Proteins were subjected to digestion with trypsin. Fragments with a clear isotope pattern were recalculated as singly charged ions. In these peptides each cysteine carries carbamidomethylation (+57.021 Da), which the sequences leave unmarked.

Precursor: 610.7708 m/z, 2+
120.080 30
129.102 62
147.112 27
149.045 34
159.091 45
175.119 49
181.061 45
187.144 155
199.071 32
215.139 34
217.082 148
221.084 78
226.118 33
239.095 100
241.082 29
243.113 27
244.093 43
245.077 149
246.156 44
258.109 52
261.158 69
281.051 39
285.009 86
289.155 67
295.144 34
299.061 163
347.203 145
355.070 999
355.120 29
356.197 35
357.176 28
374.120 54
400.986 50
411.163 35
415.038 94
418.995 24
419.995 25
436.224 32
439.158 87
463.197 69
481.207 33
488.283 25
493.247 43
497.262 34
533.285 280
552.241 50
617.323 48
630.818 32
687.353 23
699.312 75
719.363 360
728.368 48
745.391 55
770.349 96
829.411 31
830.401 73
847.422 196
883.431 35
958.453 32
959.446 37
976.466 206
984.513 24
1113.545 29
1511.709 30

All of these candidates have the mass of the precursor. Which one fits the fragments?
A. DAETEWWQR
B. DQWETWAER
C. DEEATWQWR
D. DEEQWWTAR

Answer: D
Number of matched b and y ions: 1 for A, 2 for B, 5 for C and 9 for D.

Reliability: 99%
Annotated peaks:
mz,ion
175.119,y(1)
246.156,y(2)
347.203,y(3)
533.285,y(4)
719.363,y(5)
847.422,y(6)
976.466,y(7)
245.077,b(2)
374.120,b(3)
829.411,y(6)-H2O
830.401,y(6)-NH3
958.453,y(7)-H2O
959.446,y(7)-NH3
217.082,a(2)
159.091,immonium W